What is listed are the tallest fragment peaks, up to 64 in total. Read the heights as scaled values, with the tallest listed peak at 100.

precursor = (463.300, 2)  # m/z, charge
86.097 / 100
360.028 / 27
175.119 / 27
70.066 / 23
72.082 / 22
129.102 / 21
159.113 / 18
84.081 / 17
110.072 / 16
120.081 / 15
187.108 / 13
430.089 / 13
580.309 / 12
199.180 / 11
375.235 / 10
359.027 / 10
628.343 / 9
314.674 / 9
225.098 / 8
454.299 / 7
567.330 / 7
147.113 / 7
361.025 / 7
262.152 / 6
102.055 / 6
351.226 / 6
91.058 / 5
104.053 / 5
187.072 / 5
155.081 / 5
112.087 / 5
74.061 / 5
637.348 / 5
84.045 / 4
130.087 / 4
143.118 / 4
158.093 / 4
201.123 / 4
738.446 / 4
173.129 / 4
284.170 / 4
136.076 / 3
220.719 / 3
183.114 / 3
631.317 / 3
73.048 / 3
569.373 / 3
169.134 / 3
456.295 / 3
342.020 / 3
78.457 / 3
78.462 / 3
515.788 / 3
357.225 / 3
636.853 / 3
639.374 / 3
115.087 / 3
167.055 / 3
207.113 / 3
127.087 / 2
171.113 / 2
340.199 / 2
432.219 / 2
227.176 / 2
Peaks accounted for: imm. P = 70.07, imm. L/I = 86.10, imm. R-NH3 = 112.09, y1-NH3 = 158.09, a2 = 173.13, y1 = 175.12, b2-H2O = 183.11, b2 = 201.12, b3-NH3 = 340.20, b3 = 357.23, parent-H2O++ = 454.30, y4 = 456.30, y5 = 569.37
ID: LSRLPLAR (confidence 98%)
Modifications: none
Share of listed intensity explained: 34%
Cleavages seen: 4 of 7
Organism: Homo sapiens
Observed mass: 924.585 Da
Order not fixed by the main ion series: L1-S2, P5-A7

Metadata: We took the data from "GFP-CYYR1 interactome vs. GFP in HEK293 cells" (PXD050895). Species sampled: Homo sapiens. Conditions of this sample: strain: HEK293; material: cell lysate; extract: GFP-Trap affinity pull-down. The proteins had been digested by trypsin. Instrument: Q Exactive HF-X, HCD.